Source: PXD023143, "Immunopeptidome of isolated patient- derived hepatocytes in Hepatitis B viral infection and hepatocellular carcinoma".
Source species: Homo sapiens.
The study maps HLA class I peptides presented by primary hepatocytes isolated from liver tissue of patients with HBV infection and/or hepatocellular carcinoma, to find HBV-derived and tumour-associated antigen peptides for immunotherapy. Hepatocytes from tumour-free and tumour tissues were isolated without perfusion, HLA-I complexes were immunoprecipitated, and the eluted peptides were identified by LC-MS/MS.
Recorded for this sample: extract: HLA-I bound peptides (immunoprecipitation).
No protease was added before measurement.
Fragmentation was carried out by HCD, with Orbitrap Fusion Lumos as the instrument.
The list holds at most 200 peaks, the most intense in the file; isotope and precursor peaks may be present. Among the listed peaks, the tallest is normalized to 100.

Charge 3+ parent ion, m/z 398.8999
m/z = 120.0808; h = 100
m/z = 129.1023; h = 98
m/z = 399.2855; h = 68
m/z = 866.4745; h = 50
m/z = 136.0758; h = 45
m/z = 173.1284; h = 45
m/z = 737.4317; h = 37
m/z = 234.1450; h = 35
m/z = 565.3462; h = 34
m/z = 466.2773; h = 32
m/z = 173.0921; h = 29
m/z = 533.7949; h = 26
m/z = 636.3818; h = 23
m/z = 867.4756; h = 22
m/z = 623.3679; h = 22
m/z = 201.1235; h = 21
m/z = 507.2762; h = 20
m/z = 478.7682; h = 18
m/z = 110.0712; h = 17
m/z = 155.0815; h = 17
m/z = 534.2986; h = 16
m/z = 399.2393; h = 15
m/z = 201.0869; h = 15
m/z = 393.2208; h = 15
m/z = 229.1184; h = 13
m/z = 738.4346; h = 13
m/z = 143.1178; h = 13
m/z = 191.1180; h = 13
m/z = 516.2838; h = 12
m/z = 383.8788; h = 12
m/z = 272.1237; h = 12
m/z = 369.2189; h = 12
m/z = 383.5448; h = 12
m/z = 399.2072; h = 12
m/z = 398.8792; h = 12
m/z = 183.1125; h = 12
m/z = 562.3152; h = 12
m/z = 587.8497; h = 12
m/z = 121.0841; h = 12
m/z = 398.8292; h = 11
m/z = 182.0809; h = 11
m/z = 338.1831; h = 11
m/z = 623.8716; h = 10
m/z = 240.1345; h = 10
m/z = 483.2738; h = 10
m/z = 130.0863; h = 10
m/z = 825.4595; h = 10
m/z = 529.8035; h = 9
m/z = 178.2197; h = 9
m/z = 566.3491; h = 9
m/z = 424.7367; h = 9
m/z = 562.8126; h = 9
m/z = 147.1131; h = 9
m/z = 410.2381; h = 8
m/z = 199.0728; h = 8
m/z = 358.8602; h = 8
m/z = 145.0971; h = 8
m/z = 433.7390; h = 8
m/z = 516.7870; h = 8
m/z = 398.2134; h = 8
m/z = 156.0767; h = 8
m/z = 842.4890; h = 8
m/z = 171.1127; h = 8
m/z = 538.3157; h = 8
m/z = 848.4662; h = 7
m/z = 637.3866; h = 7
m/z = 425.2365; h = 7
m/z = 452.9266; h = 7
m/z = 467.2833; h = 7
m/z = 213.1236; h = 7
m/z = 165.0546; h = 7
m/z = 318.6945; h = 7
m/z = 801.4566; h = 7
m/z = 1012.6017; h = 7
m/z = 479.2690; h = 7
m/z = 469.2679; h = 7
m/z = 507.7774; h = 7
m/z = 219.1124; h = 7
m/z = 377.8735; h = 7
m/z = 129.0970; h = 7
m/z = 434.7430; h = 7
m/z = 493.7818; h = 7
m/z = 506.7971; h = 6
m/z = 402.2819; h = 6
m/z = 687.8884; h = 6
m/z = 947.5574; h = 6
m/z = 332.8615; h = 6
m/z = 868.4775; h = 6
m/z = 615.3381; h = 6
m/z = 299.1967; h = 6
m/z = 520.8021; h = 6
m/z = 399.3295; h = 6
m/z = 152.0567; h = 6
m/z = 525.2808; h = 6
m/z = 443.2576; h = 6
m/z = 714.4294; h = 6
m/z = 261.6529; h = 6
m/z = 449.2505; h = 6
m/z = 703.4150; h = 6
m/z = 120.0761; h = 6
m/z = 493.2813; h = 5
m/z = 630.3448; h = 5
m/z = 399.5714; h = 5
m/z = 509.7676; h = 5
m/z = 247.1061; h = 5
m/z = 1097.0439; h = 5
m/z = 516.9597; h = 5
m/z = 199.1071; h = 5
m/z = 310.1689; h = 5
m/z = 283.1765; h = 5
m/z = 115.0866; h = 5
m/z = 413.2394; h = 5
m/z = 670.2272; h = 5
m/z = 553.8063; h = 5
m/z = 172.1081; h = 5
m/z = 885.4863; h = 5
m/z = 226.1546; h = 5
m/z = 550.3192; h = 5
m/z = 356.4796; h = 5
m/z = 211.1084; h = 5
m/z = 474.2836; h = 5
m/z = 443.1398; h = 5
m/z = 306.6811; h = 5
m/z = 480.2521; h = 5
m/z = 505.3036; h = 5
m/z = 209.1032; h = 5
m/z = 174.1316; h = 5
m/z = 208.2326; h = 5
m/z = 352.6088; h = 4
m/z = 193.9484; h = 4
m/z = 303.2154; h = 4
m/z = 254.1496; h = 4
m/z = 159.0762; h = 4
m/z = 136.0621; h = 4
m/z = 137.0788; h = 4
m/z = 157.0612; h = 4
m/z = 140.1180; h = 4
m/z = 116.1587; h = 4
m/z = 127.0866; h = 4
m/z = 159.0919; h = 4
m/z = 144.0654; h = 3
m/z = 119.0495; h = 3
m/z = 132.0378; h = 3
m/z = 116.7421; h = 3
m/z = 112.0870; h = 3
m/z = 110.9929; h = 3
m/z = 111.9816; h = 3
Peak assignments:
  866.4745 y7
  136.0758 Y immonium
  737.4317 y6
  565.3462 y4
  466.2773 y3
  533.7949 y9 2+
  636.3818 y5
  867.4756 y7 iso1
  534.2986 y9 2+ iso1
  393.2208 precursor-NH3 3+
  738.4346 y6 iso1
  369.2189 y6 2+
  182.0809 y1
  338.1831 y2
  483.2738 y8 2+
  566.3491 y4 iso1
  424.7367 y7-H2O 2+
  433.7390 y7 2+
  848.4662 y7-H2O
  637.3866 y5 iso1
  425.2365 y7-H2O 2+ iso1
  467.2833 y3 iso1
  213.1236 b2-NH3
  318.6945 y5 2+
  868.4775 y7 iso2
  525.2808 y9-NH3 2+
  449.2505 y3-NH3
  630.3448 b6
  283.1765 y4 2+
  137.0788 Y immonium iso1
  112.0870 R-NH3 immonium
Candidate: KTVETAVKRY (very high)
PTMs: none
Calculated monoisotopic mass: 1193.6768 Da
Precursor error: +0.9 ppm
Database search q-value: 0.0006
From protein: Macrophage-expressed gene 1 protein (MPEG1, Q2M385)
Position in protein: 332-341
Neutral mass: 1193.678 Da